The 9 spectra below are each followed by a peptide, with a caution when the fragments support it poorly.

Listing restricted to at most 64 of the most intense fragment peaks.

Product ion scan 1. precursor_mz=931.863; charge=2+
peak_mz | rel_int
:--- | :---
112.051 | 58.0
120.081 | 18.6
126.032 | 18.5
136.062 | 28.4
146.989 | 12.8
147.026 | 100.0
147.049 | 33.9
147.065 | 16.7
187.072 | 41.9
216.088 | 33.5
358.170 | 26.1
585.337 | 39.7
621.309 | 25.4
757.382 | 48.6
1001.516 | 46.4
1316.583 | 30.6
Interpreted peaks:
ion	m/z
b7	757.382
b9	1001.516
b5	585.337
b12-H3PO4	1316.583
Proposed sequence: VRDTIGDMLDS[+79.9663]MEGED [fairly confident, 90%]
Explained intensity: 29%
Bond coverage: 3 of 15
Precursor neutral mass: 1861.711 Da

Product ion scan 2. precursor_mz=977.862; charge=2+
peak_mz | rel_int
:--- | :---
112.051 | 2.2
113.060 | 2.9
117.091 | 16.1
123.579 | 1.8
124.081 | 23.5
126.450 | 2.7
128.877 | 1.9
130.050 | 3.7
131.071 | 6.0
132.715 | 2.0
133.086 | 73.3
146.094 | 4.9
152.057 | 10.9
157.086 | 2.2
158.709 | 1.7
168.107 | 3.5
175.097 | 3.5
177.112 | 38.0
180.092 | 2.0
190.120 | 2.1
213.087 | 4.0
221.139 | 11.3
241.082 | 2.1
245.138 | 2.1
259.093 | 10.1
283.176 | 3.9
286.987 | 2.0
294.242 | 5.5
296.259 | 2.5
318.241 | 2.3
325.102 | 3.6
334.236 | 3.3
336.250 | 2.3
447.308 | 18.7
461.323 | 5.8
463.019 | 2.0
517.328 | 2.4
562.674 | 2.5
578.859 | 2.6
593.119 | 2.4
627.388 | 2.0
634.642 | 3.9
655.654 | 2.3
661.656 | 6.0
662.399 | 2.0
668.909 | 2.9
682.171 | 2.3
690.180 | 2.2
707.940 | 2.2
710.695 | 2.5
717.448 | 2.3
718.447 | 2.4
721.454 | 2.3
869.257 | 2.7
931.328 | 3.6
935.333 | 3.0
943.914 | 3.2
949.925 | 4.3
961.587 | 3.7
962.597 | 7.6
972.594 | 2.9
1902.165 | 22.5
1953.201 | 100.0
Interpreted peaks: none made
Proposed sequence: no confident match
Precursor neutral mass: 1953.709 Da

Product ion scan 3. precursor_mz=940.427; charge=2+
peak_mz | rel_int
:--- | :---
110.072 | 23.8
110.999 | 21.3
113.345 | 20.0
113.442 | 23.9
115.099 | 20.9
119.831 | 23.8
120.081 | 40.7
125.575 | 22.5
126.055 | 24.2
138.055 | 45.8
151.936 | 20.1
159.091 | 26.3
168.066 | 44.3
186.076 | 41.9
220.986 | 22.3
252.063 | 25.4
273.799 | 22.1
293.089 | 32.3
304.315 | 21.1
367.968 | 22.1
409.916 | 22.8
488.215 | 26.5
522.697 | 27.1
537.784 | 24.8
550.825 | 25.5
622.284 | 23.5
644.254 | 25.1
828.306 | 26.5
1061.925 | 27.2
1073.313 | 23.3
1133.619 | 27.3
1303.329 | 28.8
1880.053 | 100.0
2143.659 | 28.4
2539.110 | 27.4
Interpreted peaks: none made
Proposed sequence: none found
Precursor neutral mass: 1878.839 Da

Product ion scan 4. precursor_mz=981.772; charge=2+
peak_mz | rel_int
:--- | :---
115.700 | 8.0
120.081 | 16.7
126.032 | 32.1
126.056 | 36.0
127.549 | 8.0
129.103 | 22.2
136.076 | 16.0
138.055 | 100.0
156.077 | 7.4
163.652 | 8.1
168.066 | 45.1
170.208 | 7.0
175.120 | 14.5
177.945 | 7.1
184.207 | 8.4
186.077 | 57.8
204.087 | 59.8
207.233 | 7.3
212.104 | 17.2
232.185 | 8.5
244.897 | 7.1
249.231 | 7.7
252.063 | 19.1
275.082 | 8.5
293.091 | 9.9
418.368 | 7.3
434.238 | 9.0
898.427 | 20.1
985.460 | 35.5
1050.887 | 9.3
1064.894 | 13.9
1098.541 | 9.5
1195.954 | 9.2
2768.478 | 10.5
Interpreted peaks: none made
Proposed sequence: not identified
Precursor neutral mass: 1961.529 Da

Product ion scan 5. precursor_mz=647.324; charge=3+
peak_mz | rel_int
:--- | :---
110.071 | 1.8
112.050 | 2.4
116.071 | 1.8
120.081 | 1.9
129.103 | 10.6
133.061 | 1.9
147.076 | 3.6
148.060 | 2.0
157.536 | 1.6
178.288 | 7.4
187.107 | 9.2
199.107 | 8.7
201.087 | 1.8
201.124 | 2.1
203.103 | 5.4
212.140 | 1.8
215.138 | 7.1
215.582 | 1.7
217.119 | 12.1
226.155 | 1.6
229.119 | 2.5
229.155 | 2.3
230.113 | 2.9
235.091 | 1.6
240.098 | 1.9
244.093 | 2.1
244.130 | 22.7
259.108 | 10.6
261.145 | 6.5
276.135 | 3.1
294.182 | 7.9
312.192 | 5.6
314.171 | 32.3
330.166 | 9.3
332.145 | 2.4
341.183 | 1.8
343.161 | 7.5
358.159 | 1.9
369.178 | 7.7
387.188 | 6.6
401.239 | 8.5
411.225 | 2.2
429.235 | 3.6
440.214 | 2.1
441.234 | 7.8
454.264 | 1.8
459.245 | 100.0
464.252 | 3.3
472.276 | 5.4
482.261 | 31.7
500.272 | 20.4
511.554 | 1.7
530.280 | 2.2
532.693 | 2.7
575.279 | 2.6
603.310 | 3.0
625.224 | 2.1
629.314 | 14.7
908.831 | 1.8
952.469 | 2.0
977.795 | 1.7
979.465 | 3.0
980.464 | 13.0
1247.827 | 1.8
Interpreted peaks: none made
Proposed sequence: unknown
Precursor neutral mass: 1938.950 Da

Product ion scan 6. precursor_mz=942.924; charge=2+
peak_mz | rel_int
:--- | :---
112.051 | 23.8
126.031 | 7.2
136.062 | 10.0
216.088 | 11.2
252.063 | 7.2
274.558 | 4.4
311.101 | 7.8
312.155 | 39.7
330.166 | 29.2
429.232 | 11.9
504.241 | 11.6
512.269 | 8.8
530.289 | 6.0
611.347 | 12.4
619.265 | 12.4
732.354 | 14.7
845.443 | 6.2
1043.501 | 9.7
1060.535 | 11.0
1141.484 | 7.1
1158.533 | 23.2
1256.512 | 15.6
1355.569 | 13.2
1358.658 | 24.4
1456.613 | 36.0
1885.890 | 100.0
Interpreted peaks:
ion	m/z
b3-H2O	312.155
y12	1456.613
b3	330.166
y12-H3PO4	1358.658
y10-H3PO4	1158.533
y10	1256.512
y6	732.354
y11	1355.569
y5	619.265
b6-H2O	611.347
b4	429.232
y4	504.241
y9-H3PO4	1043.501
b5-H2O	512.269
y9	1141.484
y7	845.443
b5	530.289
Proposed sequence: DTIVTVDT[+79.9663]DILDNENK [confident, 99%]
Explained intensity: 61%
Bond coverage: 9 of 15
Precursor neutral mass: 1883.833 Da

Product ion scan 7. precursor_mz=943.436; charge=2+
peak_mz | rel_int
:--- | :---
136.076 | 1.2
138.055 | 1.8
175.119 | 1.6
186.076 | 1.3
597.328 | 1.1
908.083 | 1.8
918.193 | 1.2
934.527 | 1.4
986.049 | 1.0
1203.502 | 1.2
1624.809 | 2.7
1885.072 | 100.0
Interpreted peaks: none made
Proposed sequence: unknown
Precursor neutral mass: 1884.857 Da

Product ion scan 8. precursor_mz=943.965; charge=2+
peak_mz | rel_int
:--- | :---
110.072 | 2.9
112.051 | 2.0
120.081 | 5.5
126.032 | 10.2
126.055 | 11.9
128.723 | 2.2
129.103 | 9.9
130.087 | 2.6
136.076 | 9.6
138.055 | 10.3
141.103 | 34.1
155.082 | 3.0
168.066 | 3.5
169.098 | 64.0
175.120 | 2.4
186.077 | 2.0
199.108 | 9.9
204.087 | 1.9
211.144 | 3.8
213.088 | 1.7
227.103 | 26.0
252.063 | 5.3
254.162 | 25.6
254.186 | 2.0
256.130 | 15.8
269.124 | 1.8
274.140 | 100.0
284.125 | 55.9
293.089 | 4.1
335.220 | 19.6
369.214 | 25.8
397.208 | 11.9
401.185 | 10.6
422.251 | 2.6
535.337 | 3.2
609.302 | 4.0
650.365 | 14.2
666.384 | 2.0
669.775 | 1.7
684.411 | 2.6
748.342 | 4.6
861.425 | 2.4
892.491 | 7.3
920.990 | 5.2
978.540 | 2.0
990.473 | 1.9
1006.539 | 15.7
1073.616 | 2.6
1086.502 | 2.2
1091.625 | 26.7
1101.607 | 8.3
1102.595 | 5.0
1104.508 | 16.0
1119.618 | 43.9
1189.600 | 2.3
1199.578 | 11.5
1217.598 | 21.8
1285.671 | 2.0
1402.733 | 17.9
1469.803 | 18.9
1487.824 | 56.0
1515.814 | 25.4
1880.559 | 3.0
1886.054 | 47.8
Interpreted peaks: none made
Proposed sequence: unassigned
Precursor neutral mass: 1885.915 Da

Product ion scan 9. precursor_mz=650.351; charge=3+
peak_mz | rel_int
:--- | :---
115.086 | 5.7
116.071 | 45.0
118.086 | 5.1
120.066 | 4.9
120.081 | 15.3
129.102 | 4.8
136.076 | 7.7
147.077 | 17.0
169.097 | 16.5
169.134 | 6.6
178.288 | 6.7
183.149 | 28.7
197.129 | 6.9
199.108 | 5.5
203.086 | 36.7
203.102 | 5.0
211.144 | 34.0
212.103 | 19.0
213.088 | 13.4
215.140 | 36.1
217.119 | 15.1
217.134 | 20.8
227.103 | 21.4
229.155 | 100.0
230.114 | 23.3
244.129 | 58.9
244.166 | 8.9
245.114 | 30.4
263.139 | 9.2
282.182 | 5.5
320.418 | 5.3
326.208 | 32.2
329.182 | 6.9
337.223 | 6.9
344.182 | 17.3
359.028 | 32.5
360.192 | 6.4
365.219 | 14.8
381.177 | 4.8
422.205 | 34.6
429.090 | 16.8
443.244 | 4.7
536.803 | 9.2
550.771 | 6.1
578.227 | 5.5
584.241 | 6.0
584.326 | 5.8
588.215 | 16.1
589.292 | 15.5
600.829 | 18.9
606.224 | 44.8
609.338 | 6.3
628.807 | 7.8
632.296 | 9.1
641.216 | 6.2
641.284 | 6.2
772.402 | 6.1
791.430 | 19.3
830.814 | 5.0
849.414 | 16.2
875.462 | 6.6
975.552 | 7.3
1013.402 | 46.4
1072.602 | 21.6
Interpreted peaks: none made
Proposed sequence: not identified
Precursor neutral mass: 1948.031 Da

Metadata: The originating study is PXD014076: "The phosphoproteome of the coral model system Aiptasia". Taxonomy: Exaiptasia diaphana. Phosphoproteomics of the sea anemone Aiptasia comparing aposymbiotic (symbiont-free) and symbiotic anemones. Proteins were digested with trypsin. Note that fragments of known charge are reported as if singly charged.